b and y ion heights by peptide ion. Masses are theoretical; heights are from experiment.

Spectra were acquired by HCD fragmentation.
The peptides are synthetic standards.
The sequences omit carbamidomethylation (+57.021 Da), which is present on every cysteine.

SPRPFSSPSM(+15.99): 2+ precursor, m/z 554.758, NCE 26
166.053=37 y1
185.092=3 b2
253.085=8 y2
341.193=12 b3
350.138=77 y3
380.193=1 b7²⁺
428.719=6 b8²⁺
437.170=13 y4
472.235=4 b9²⁺
511.242=2 y9²⁺
524.202=2 y5
585.314=11 b5
672.346=17 b6
759.378=100 b7
768.323=9 y7
856.431=1 b8
924.424=2 y8
943.463=41 b9

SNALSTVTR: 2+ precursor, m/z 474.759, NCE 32
175.119=12 y1
202.082=61 b2
273.119=35 b3
276.167=4 y2
375.235=4 y3
476.283=17 y4
563.315=100 y5
676.399=45 y6
747.436=41 y7

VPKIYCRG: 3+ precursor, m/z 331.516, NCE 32
232.140=4 y2
392.171=14 y3
398.710=8 y6²⁺
447.237=3 y7²⁺
555.234=62 y4
668.318=100 y5
796.413=39 y6

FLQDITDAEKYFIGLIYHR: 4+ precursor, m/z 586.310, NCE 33
175.119=34 y1
238.124=8 y3²⁺
261.160=35 b2
294.666=11 y4²⁺
312.178=17 y2
379.719=11 y6²⁺
389.218=7 b3
436.261=15 y7²⁺
475.241=87 y3
588.325=49 y4
701.409=16 y5
718.377=15 b6
719.896=7 y11²⁺
755.414=11 y12²⁺
758.431=100 y6
812.928=24 y13²⁺
863.452=45 y14²⁺
871.515=39 y7
919.994=18 y15²⁺
977.507=14 y16²⁺
1018.583=30 y8
1181.647=14 y9

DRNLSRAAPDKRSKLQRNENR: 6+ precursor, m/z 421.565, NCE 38
175.119=88 y1
272.135=30 b2
289.162=35 y2
344.678=9 y5²⁺
371.701=43 b6²⁺
386.178=20 b3
407.220=19 b7²⁺
408.707=45 y6²⁺
418.204=12 y3
442.738=21 b8²⁺
465.249=37 y7²⁺
476.943=100 y11³⁺
491.265=11 b9²⁺
499.262=9 b4
515.285=18 y12³⁺
532.247=18 y4
547.636=22 y13³⁺
548.778=51 b10²⁺
572.813=16 y9²⁺

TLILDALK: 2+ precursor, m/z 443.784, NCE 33
147.113=15 y1
215.139=50 b2
260.197=14 y2
328.223=2 b3
331.234=19 y3
446.261=21 y4
559.345=46 y5
672.429=100 y6
785.513=6 y7

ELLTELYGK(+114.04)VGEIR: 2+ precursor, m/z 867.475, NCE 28
175.119=11 y1
243.134=34 b2
288.203=16 y2
356.218=14 b3
417.246=8 y3
457.266=15 b4
474.267=40 y4
573.336=31 y5
574.825=3 y9²⁺
586.308=19 b5
689.870=25 y11²⁺
699.392=18 b6
746.412=22 y12²⁺
815.473=15 y6
862.456=13 b7
872.495=100 y7
1035.558=99 y8
1148.642=63 y9
1161.615=8 b9
1260.683=12 b10
1277.685=38 y10
1378.733=37 y11
1446.747=4 b12
1491.817=6 y12

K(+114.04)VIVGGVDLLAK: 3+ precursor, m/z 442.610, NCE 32
147.113=15 y1
218.150=28 y2
277.687=1 b4²⁺
329.710=2 y6²⁺
331.234=27 y3
342.214=47 b2
444.318=23 y4
455.298=91 b3
498.298=3 b9²⁺
554.366=8 b4
559.345=68 y5
611.388=7 b5
658.413=10 y6
668.409=24 b6
715.435=20 y7
767.477=2 b7
772.456=100 y8
871.525=24 y9
882.504=3 b8

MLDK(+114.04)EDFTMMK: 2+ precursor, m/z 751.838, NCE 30
147.113=50 y1
245.132=40 b2
278.153=55 y2
360.159=24 b3
409.194=31 y3
510.241=37 y4
572.262=29 y8²⁺
602.297=11 b4
629.776=54 y9²⁺
657.310=38 y5
686.318=35 y10²⁺
731.339=8 b5
772.337=58 y6
846.366=5 b6
901.379=100 y7
993.435=6 b7
1094.482=15 b8
1143.517=33 y8
1225.523=11 b9
1258.544=92 y9
1371.628=12 y10

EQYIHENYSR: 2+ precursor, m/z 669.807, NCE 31
175.119=8 y1
258.108=41 b2
262.151=4 y2
403.183=48 y6²⁺
421.172=22 b3
425.214=5 y3
459.725=11 y7²⁺
534.256=2 b4
539.257=23 y4
541.257=17 y8²⁺
605.286=3 y9²⁺
668.300=45 y5
671.315=4 b5
800.357=2 b6
805.359=100 y6
918.443=33 y7
1081.506=33 y8

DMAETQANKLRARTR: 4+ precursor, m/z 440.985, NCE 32
175.119=27 y1
247.075=14 b2
276.167=4 y2
318.112=3 b3
362.560=3 y9³⁺
386.749=2 y6²⁺
405.246=6 y10³⁺
432.268=6 y3
438.929=50 y11³⁺
450.796=2 y7²⁺
481.943=35 y12³⁺
505.622=100 y13³⁺
507.818=5 y8²⁺
543.336=24 y9²⁺
549.302=3 y14³⁺
607.365=21 y10²⁺
657.889=45 y11²⁺
722.411=8 y12²⁺

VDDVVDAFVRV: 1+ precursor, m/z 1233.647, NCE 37
215.103=26 b2
274.187=16 y2
330.130=100 b3
373.256=4 y3
429.198=46 b4
520.324=5 y4
591.361=100 y5
643.293=11 b6
706.388=8 y6
714.330=5 b7
805.457=26 y7
904.525=27 y8
1019.552=24 y9
1116.568=4 b10
1134.579=63 y10

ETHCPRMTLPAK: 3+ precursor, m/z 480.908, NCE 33
147.113=100 y1
218.150=24 y2
231.098=5 b2
315.203=60 y3
368.156=12 b3
428.287=4 y4
456.694=2 b7²⁺
457.268=59 y8²⁺
507.218=25 b8²⁺
528.187=5 b4
529.334=7 y5
537.283=88 y9²⁺
563.760=43 b9²⁺
605.813=66 y10²⁺
612.287=5 b10²⁺
647.805=8 b11²⁺
656.337=12 y11²⁺
660.375=5 y6
912.381=2 b7
913.529=17 y8
1013.429=6 b8
1073.559=7 y9
1126.513=17 b9

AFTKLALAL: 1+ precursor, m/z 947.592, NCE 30
203.139=2 y2
219.113=22 b2
320.160=22 b3
448.255=17 b4
561.340=75 b5
628.439=11 y6
632.377=100 b6
729.487=6 y7
745.461=61 b7
816.498=43 b8